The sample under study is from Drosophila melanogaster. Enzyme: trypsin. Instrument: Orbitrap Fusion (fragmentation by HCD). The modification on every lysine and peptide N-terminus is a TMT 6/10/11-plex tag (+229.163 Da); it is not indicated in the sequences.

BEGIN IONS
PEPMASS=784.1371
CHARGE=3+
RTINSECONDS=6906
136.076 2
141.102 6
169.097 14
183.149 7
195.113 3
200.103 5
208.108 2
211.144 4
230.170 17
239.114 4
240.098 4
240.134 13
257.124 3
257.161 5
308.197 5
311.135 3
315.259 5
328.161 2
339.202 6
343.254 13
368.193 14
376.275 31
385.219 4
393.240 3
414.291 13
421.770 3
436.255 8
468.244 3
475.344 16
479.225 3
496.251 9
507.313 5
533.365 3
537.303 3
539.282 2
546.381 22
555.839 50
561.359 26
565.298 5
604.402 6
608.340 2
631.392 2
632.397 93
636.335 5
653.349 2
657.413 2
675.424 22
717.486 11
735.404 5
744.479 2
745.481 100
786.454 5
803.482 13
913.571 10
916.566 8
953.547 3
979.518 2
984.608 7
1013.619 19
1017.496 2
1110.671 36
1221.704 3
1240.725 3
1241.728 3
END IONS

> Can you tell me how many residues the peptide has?
18 residues.

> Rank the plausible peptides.
IAFAIPAAQQPPLQEAVK
Reliability: 0.99
Other contenders: n/a

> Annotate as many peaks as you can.
141.102 (internal PA-CO) | 169.097 (internal PA) | 183.149 (internal IP-CO) | 195.113 (internal PP) | 200.103 (internal AQ) | 211.144 (internal IP) | 230.170 (tag ion) | 240.134 (internal PAA) | 257.124 (internal QQ) | 308.197 (internal PPL) | 315.259 (a1) | 328.161 (internal AQQ) | 339.202 (internal PLQ) | 343.254 (b1) | 368.193 (internal PAAQ) | 376.275 (y1) | 393.240 (y5-H2O++) | 414.291 (b2) | 436.255 (internal QPPL) | 468.244 (internal PLQE) | 475.344 (y2) | 496.251 (internal PAAQQ) | 507.313 (y7++) | 533.365 (a3) | 539.282 (internal PLQEA) | 546.381 (y3) | 555.839 (y8++) | 561.359 (b3) | 565.298 (internal PPLQE) | 604.402 (a4) | 632.397 (b4) | 636.335 (internal PPLQEA) | 657.413 (y4-H2O) | 675.424 (y4) | 717.486 (a5) | 745.481 (b5) | 786.454 (y5-NH3) | 803.482 (y5) | 913.571 (b7) | 916.566 (y6) | 984.608 (b8) | 1013.619 (y7) | 1110.671 (y8) | 1221.704 (y9-NH3) | 1240.725 (b10) | 1241.728 (b10 M+1)

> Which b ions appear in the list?
b1, b2, b3, b4, b5, b7, b8 and b10.

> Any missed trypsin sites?
None.